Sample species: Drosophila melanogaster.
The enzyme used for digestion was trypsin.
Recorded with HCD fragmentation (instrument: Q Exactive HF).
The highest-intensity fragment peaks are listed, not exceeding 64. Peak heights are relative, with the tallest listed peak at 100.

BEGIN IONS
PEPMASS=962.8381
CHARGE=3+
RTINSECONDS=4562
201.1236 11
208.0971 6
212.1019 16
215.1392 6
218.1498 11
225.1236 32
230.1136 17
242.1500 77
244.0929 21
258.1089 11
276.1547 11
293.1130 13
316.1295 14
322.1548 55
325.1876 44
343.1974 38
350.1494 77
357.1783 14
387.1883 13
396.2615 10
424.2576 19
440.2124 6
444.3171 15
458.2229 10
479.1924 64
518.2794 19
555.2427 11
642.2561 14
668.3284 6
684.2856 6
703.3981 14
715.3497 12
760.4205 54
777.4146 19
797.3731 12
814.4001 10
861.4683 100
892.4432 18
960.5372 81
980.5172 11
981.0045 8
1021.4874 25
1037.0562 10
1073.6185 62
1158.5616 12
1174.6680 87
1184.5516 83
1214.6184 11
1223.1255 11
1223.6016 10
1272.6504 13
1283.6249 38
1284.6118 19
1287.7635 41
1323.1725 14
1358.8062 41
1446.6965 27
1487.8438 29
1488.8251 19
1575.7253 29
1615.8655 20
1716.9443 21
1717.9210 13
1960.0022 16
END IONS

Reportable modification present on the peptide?
Yes, the peptide is modified: carbamidomethylation on K21.

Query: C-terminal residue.
That is lysine (K).

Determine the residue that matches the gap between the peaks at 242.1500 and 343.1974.
With a residue mass of 101.0477, threonine (T) matches the gap of 101.0474.

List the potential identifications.
IQTVENELDQTQEALTLVTGK[Carbamidomethyl]LEEK (confidence 90%)

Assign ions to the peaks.
201.1236: internal TV, 212.1019: internal QT-H2O, 215.1392: internal LT, 225.1236: b_2-NH3+, 230.1136: internal QT, 242.1500: b_2+, 244.0929: internal EN, 258.1089: internal QE, 276.1547: y_2+, 325.1876: b_3-H2O+, 343.1974: b_3+, 357.1783: internal NEL, 387.1883: y_3-H2O+, 424.2576: b_4-H2O+, 458.2229: internal QTVE, 518.2794: y_4+, 668.3284: b_6-NH3+, 703.3981: y_5+, 760.4205: y_6+, 797.3731: b_7-NH3+, 814.4001: b_7+, 861.4683: y_7+, 960.5372: y_8+, 980.5172: y_17++, 1037.0562: y_18++, 1073.6185: y_9+, 1174.6680: y_10+, 1214.6184: y_21-NH3++, 1223.1255: y_21++, 1272.6504: y_22++, 1287.7635: y_11+, 1323.1725: y_23++, 1358.8062: y_12+, 1487.8438: y_13+, 1615.8655: y_14+, 1716.9443: y_15+, 1960.0022: y_17+